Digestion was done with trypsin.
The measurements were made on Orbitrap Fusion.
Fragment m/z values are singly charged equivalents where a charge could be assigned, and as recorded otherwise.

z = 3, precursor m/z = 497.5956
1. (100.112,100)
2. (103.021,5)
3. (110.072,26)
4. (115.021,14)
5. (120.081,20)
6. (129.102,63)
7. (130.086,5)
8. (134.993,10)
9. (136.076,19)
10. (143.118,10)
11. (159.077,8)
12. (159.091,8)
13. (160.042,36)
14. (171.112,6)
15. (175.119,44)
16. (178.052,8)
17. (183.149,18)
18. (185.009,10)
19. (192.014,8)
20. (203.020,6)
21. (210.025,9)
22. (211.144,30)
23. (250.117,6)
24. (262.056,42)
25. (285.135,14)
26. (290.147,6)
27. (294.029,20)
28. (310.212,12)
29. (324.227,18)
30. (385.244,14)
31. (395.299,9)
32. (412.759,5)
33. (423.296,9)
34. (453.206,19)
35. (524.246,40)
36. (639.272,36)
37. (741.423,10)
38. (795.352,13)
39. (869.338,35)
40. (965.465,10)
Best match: LKFHGLGVDAYDR 0.99
Modifications: none; Molecular formula: C68H103N19O19; Calculated mass: 1489.7678 Da; Share of listed intensity explained: 30%; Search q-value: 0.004; Observed mass: 1489.765 Da; Stretches of unproven order: L1-H4, G5-L6, G7-V8
Peak labels:
1. (100.112,100) (unassigned)
2. (103.021,5) (unassigned)
3. (110.072,26) (imm(H))
4. (115.021,14) (unassigned)
5. (120.081,20) (imm(F))
6. (129.102,63) (unassigned)
7. (130.086,5) (unassigned)
8. (134.993,10) (unassigned)
9. (136.076,19) (imm(Y))
10. (143.118,10) (unassigned)
11. (159.077,8) (unassigned)
12. (159.091,8) (unassigned)
13. (160.042,36) (unassigned)
14. (171.112,6) (unassigned)
15. (175.119,44) (y1)
16. (178.052,8) (unassigned)
17. (183.149,18) (unassigned)
18. (185.009,10) (unassigned)
19. (192.014,8) (unassigned)
20. (203.020,6) (unassigned)
21. (210.025,9) (unassigned)
22. (211.144,30) (unassigned)
23. (250.117,6) (unassigned)
24. (262.056,42) (unassigned)
25. (285.135,14) (unassigned)
26. (290.147,6) (y2)
27. (294.029,20) (unassigned)
28. (310.212,12) (unassigned)
29. (324.227,18) (unassigned)
30. (385.244,14) (unassigned)
31. (395.299,9) (unassigned)
32. (412.759,5) (unassigned)
33. (423.296,9) (unassigned)
34. (453.206,19) (y3)
35. (524.246,40) (y4)
36. (639.272,36) (y5)
37. (741.423,10) (unassigned)
38. (795.352,13) (y7)
39. (869.338,35) (unassigned)
40. (965.465,10) (y9)